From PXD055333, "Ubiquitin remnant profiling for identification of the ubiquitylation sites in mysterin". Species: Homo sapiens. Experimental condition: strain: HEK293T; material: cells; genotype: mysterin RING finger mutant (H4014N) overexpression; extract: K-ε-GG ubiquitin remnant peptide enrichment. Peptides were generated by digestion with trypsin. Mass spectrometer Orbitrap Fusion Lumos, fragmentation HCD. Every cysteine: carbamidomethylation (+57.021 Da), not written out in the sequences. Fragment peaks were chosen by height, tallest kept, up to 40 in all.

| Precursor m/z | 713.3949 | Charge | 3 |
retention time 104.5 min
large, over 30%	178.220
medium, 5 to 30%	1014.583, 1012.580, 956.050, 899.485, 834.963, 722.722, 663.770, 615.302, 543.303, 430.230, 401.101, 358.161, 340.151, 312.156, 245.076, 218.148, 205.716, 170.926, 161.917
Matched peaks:
218.15 y2
430.23 y4
543.30 y5
899.49 y7
1012.58 y8
245.08 b2
358.16 b3
340.15 b3-H2O
Best candidate: EDILVTLNDLIK(+114.04)NIPDAK, 0.90
Molecular formula: C94H160N24O32
Intensity explained: 34%
Bonds covered: 7 of 17
Protein's organism: Homo sapiens
Measured neutral mass: 2137.163 Da